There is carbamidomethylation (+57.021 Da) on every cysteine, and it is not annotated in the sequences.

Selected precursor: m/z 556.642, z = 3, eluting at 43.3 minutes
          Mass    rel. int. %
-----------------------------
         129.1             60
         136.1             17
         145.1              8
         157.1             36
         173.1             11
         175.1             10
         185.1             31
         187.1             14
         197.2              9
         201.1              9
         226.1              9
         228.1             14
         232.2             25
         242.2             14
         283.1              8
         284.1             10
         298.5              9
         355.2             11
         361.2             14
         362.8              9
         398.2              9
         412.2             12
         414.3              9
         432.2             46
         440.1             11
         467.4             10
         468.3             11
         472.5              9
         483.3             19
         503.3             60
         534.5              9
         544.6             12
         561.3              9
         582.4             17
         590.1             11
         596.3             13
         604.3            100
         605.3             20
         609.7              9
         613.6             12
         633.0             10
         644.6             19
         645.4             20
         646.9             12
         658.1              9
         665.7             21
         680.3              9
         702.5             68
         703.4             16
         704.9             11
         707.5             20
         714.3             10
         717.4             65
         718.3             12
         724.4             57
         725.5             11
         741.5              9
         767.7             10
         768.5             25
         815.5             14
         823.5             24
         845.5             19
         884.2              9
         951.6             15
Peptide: KLPEGAQVQLTAAEGR
Confidence: 0.99
Intensity explained: 48%; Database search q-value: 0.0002; Stretches of unproven order: K1-L2, P3-E4, G5-A6
Labelled peaks:
175.1	y1
232.2	y2
361.2	y3
432.2	y4
503.3	y5
604.3	y6
717.4	y7
845.5	y8
242.2	b2
468.3	b4
596.3	b6
724.4	b7
362.8	b7²⁺
823.5	b8
412.2	b8²⁺
951.6	b9
157.1	y1-H2O
645.4	b13-H2O²⁺
605.3	y6 13C
718.3	y7 13C
725.5	b7 13C

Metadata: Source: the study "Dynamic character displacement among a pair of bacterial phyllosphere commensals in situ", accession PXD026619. Organisms in this study: Rhizobium sp. Leaf68 and Sphingomonas sp. Leaf257. The peptides come from proteins digested with trypsin. Instrument and fragmentation method: Orbitrap Fusion, HCD. Expect fragment mass errors of up to 0.5 m/z.